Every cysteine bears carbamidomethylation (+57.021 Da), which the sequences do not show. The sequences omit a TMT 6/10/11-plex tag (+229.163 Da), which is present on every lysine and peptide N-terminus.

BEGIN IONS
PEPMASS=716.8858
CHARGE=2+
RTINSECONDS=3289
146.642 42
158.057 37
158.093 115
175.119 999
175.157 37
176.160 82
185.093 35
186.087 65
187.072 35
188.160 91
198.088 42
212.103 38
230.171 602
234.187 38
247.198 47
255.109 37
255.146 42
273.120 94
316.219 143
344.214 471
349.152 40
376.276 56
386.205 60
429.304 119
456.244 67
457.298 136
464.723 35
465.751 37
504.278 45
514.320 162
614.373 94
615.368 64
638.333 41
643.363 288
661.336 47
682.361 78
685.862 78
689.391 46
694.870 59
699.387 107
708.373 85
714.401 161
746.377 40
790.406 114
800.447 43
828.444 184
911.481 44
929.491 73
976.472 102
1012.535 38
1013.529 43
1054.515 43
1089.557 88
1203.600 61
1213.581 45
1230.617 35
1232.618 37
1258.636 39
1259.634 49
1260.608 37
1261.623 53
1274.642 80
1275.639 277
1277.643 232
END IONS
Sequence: NLGEANTTLDR
Est. probability: 99%
Other candidates: none in contention
Modifications: only the fixed ones
Molecular formula: C56[13C]4H102N17[15N]O22
Error: +3.5 ppm
Share of listed intensity explained: 64%
Cleavages seen: 8 of 10
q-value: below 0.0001
Source protein: Protein prune homolog 2 (Prune2, Q52KR3)
Position in protein: 1430-1440
Measured neutral mass: 1431.757 Da
Order taken from the database: T8-D10
Fragment ions: 175.119: y_1, 504.278: y_4, 790.406: y_7, 976.472: y_9, 1089.557: y_10, 344.214: b_1, 457.298: b_2, 514.320: b_3, 643.363: b_4, 714.401: b_5, 828.444: b_6, 929.491: b_7, 158.093: y_1-NH3, 273.120: y_2-NH3, 386.205: y_3-NH3, 911.481: b_7-H2O, 1012.535: b_8-H2O, 316.219: a_1, 429.304: a_2, 615.368: a_4, 800.447: a_6, 708.373: prec-NH3²⁺, 186.087: internal-AN, 187.072: internal-GE, 230.171: intact tag

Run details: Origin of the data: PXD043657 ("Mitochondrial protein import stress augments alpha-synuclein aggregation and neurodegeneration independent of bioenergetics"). The sample analysed here came from Mus musculus. Recorded for this sample: material: spinal cord, Triton X-100 insoluble fraction; extract: 0.5% Triton X-100 insoluble fraction. Enzymatic digestion was performed using trypsin. Spectrometer: Orbitrap Fusion Lumos.